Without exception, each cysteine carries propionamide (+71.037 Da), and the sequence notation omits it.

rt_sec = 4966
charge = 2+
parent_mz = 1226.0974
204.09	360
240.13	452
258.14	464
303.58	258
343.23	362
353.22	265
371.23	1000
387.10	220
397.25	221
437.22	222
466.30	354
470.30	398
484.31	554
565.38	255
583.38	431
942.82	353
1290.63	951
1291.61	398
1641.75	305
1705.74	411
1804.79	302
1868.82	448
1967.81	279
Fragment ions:
397.25,y3
1290.63,y11
1705.74,y15
1868.82,y16
258.14,b3
371.23,b4
484.31,b5
583.38,b6
1641.75,y15-CH4SO
240.13,b3-H2O
353.22,b4-H2O
466.30,b5-H2O
565.38,b6-H2O
343.23,a4
Call: ASVLIVYGDQDPM(ox)GQTSFEHLK (very likely, 90%)
Modified residues: oxidation on M13
Monoisotopic mass: 2450.1788 Da
Order taken from the database: A1-V3, G8-D11, P12-E19, H20-K22

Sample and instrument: Species sampled: Bos taurus. Sample conditions: strain: German Holstein; material: kidney cortex and medulla; medium: total mixed ration, 15% crude protein. The protease used was trypsin. Recorded on Q Exactive HF.